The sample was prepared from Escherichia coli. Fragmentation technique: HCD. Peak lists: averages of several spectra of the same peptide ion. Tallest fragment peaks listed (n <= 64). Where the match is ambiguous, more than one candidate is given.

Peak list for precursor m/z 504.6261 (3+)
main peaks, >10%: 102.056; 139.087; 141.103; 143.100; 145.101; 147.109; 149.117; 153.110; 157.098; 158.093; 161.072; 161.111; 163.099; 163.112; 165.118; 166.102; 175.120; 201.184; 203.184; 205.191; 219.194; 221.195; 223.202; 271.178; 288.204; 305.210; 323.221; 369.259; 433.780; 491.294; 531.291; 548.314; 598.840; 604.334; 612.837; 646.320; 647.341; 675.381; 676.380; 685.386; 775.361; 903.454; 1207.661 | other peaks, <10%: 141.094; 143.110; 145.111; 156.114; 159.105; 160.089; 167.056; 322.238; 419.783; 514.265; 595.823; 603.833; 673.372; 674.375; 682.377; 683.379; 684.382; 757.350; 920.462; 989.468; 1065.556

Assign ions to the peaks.
  175.120 y1 +R
  288.204 y2 +L
  531.291 y4 +NE
  646.320 y5 +D
  775.361 y6 +E
  369.259 b1^2+ +(+304.21)-K(+304.21)
  433.780 b2^2+ +E
  491.294 b3^2+ +D
  548.314 b4^2+ +N
  612.837 b5^2+ +E
  158.093 y1-NH3
  271.178 y2-NH3
  514.265 y4-NH3
  757.350 y6-H2O
  1207.661 b5-NH3
  603.833 b5-H2O^2+
  604.334 b5-NH3^2+
  102.056 imm E
  305.210 whole tag

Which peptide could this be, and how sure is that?
(+304.21)-K(+304.21)EDNELR
Confidence: almost certain

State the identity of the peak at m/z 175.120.
You are looking at y1 at m/z 175.120, which corresponds to the last residue (R), charge 1+.

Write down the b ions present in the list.
b1, b2, b3, b4 and b5.

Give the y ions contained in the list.
y1, y2, y4, y5 and y6.

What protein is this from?
Histidine-binding periplasmic protein (hisJ, P0AEU0), residues 223 to 229.